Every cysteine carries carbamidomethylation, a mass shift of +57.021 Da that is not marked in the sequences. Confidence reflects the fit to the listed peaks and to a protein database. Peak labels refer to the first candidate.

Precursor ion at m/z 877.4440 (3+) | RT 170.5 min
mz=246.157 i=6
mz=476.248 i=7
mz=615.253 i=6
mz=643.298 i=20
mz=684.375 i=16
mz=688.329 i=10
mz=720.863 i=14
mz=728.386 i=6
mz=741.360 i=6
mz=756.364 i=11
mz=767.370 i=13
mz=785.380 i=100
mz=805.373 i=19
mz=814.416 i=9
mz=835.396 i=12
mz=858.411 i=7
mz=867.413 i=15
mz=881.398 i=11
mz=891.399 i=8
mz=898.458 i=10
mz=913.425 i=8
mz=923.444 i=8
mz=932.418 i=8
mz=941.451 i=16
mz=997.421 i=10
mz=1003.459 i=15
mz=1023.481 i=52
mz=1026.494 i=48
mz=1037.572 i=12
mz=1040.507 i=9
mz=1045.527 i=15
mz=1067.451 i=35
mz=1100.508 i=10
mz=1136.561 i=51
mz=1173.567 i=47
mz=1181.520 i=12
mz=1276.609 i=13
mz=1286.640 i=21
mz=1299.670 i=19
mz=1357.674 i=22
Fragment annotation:
y4+	476.25
y6+	688.33
y7+	785.38
y8+	898.46
y9+	1045.53
b13+	1286.64
b14+	1357.67
y7-H2O+	767.37
b11-H2O+	1040.51
Putative peptide: AVFVSAAHTSSVEAVEFLPPDAETR - highly likely
PTMs: none | Formula: C117H180N30O39 | Precursor error: +3.0 ppm | Explained intensity: 28% | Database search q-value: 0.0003 | Protein match: WD domain, G-beta repeat-containing protein (TGRH88_049840, A0A7J6JXV9) | Neutral mass: 2629.310 Da | Residues the ladder does not order: A1-E13, V15-E16, P20-D21, A22-R25

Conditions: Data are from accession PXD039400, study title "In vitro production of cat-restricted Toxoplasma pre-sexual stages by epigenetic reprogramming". Species listed for the study: Homo sapiens and Toxoplasma gondii RH. Experimental condition: strain: RH AP2XII-1 mAID / AP2XI-2 mAID; material: infected human foreskin fibroblast cells; genotype: AP2XII-1 and AP2XI-2 conditional double knockdown (auxin-inducible degron); treatment: indole-3-acetic acid (AP2 depletion); time: 48 h; medium: DMEM with 10% fetal bovine serum. Enzyme: trypsin. Instrument = Q Exactive HF.